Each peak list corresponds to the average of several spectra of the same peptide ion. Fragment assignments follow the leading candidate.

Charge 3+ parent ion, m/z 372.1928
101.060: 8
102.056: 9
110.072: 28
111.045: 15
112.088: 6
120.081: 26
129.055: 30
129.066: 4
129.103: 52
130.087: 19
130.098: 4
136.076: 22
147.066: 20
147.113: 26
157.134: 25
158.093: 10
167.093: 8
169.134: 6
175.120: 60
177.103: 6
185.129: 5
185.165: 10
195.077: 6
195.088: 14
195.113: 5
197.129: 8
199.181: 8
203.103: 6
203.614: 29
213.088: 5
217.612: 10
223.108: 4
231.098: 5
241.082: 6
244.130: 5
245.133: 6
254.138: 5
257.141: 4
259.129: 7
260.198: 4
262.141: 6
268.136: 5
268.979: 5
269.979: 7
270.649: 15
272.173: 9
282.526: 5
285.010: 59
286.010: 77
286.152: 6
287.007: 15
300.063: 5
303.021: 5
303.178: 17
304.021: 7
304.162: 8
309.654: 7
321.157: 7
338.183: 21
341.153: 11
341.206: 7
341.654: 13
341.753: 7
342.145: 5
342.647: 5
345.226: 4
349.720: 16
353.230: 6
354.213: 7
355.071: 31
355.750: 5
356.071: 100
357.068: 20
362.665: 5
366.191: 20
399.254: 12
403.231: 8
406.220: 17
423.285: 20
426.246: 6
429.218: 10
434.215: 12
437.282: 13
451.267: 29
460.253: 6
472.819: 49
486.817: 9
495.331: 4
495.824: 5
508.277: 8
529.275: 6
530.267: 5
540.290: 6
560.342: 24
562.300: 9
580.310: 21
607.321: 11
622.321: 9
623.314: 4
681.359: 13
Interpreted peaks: y1 at 175.120, y2 at 338.183, y3 at 451.267, y4 at 580.310, y5 at 681.359, b4 at 434.215, b4^2+ at 217.612, b5^2+ at 268.136, y1-NH3 at 158.093, y2-NH3 at 321.157, y4-H2O at 562.300, y7-H2O^2+ at 429.218, b2-NH3 at 223.108, b5-H2O^2+ at 259.129, a4 at 406.220, prec-H2O^3+ at 366.191, imm(E) at 102.056, imm(H) at 110.072, imm(R-NH3) at 112.088, imm(Y) at 136.076
Possible identities:
- Q[Gln->pyro-Glu]KGHTELYR, probability 0.99
Chemical formula: C49H75N15O15
Calculated monoisotopic mass: 1113.5567 Da
Share of listed intensity explained: 23%
Protein: Nitrogen regulatory protein P-II 1 (glnB, P0A9Z1)
Position in protein: 39-47
Organism: Escherichia coli

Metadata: Source organism: Escherichia coli. Peptide fragmentation: HCD.